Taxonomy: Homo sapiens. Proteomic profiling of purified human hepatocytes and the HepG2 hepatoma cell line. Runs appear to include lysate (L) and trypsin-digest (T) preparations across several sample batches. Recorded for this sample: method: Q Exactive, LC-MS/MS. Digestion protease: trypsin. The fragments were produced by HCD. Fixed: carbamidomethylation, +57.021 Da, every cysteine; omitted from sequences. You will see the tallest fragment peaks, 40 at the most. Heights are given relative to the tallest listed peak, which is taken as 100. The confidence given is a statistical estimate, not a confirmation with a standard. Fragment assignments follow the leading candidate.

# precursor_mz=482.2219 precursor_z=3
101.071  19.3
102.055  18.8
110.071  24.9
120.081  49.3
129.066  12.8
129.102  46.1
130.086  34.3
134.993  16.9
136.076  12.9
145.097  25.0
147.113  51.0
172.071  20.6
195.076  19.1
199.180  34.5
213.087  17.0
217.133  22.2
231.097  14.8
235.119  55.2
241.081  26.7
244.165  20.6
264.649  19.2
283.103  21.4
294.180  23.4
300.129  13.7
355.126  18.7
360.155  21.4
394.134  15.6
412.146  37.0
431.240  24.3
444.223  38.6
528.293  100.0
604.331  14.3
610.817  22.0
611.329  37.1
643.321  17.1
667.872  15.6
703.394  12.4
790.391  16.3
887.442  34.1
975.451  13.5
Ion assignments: 147.113: y1, 294.180: y2, 431.240: y3, 528.293: y4, 264.649: y4^2, 643.321: y5, 790.391: y6, 887.442: y7, 444.223: y7^2, 129.102: y1-18, 130.086: y1-17, 241.081: b2-18, 355.126: b3-18, 412.146: b4-18, 102.055: a1, 231.097: a2, 172.071: internal-NG, 213.087: internal-DP, 235.119: internal-PH, 300.129: internal-NGQ, 360.155: internal-PFD, 101.071: Imm-Q, 110.071: Imm-H, 120.081: Imm-F
Proposed sequence: EENGQPFDPHFK - almost certain
Modified residues: none
Chemical formula: C65H89N17O21
Protein: Cytochrome P450 2J2 (CYP2J2, P51589)
Neutral mass: 1443.644 Da